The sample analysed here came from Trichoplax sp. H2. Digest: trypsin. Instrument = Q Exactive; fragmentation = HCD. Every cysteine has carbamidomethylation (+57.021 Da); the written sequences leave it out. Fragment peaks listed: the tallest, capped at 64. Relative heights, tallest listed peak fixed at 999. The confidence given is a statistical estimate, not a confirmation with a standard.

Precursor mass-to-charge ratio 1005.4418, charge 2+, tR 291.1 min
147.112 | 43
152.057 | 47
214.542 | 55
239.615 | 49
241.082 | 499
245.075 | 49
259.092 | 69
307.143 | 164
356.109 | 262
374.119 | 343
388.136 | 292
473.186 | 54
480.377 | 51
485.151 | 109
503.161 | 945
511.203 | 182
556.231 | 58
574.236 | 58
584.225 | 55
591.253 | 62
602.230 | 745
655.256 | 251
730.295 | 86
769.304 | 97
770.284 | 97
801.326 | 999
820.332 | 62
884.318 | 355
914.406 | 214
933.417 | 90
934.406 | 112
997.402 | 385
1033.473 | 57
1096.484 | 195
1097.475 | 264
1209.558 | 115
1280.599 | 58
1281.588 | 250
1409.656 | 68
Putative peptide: (ac)-SEEDVQALVIDNGSGM(ox)CK - secure
PTMs: acetylation on the N-terminus and oxidation on M16 | Molecular formula: C80H132N22O34S2 | Precursor mass error: -1.4 ppm | Bonds covered: 14 of 17 | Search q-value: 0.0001 | From protein: Actin (actin, Q7YTV5) | Precursor neutral mass: 2008.869 Da | Order taken from the database: S1-E2, G13-S14, G15-M16
Fragment annotation: {"y1": 147.112, "b2-H2O": 241.082, "int. ED": 245.075, "b2": 259.092, "y2": 307.143, "int. EED-H2O": 356.109, "int. EED": 374.119, "b3": 388.136, "int. EEDV": 473.186, "b4-H2O": 485.151, "b4": 503.161, "y4": 511.203, "a5": 574.236, "b5-H2O": 584.225, "y6-CH4SO": 591.253, "b5": 602.230, "y6": 655.256, "b6": 730.295, "y7": 769.304, "b7": 801.326, "y8": 884.318, "b8": 914.406, "y9": 997.402, "y10": 1096.484, "y11": 1209.558, "y12": 1280.599}